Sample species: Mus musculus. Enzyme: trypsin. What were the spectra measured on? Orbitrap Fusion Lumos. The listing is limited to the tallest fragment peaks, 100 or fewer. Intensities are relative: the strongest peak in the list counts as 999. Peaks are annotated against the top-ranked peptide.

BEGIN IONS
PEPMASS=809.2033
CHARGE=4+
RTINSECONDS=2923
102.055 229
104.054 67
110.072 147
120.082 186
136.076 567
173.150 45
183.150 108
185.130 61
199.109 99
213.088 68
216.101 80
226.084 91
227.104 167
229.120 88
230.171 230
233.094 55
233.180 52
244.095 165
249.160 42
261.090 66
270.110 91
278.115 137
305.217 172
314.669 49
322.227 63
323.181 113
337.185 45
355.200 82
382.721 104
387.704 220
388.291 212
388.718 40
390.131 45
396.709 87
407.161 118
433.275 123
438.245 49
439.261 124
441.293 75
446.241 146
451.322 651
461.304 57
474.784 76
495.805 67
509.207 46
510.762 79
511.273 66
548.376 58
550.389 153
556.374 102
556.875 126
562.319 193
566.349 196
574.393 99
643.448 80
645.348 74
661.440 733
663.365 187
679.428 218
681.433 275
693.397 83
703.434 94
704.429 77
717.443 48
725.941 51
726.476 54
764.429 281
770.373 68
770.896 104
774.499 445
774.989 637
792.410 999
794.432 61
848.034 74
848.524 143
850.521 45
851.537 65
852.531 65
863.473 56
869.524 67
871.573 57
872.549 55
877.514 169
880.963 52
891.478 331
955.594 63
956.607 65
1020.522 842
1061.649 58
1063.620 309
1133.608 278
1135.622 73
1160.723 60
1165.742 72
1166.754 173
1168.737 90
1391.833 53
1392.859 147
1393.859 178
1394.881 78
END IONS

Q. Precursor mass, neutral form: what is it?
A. 3232.784 Da, which is the difference m/z − 1.00728 multiplied by 4.

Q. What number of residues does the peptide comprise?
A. It contains 19 residues.

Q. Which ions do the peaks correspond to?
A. 451.322 y_1, 566.349 y_2, 679.428 y_3, 556.374 y_4 2+, 661.440 y_6 2+, 441.293 y_6 3+, 774.499 y_8 2+, 848.034 y_9 2+, 433.275 b_1, 562.319 b_2, 663.365 b_3, 792.410 b_4, 891.478 b_5, 1020.522 b_6, 1133.608 b_7, 717.443 y_7-NH3 2+, 645.348 b_3-H2O, 199.109 int. PE-CO, 216.101 int. NE-CO, 226.084 int. NE-H2O, 227.104 int. PE, 229.120 int. EV, 244.095 int. NE, 278.115 int. YN, 407.161 int. YNE, 643.448 int. PIK(tmtpro), 102.055 immonium E, 120.082 immonium F, 136.076 immonium Y, 305.217 tag ion, 556.875 y_4 2+ 13C

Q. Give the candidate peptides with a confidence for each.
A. (tmtpro)-QETEVELYNEFPEPIK(tmtpro)LDK(tmtpro) 0.99

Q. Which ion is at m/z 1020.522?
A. The peak at m/z 1020.522 is assigned to b_6, which represents the first 6 residues (QETEVE), charge 1+.

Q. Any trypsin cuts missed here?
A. The chain stayed uncut after K16, which makes 1.